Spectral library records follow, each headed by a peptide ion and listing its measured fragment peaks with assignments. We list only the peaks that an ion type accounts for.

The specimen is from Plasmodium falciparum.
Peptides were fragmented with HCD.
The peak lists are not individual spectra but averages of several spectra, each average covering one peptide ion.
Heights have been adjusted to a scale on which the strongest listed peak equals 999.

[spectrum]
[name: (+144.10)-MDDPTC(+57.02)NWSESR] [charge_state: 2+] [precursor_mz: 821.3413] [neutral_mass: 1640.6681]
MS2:
1366.535 / 64 = y11
1136.481 / 965 = y9
1118.470 / 73 = y9-H2O
1039.429 / 54 = y8
978.382 / 42 = b7
938.381 / 62 = y7
812.336 / 21 = precursor-H2O^2
778.348 / 55 = y6
761.324 / 26 = y6-NH3
704.306 / 15 = b5
664.307 / 62 = y5
659.263 / 22 = int. PTC(+57.02)NW
506.205 / 999 = b3
488.192 / 19 = b3-H2O
478.227 / 67 = y4
473.183 / 41 = int. PTC(+57.02)N
391.177 / 307 = b2
276.151 / 70 = b1
275.082 / 29 = int. C(+57.02)N
262.152 / 223 = y2
248.156 / 60 = a1
245.125 / 36 = y2-NH3
217.083 / 18 = int. SE
175.119 / 147 = y1
159.092 / 52 = imm W
158.093 / 49 = y1-NH3
145.109 / 244 = whole tag
133.043 / 26 = imm C(cam)
Confidence: near certain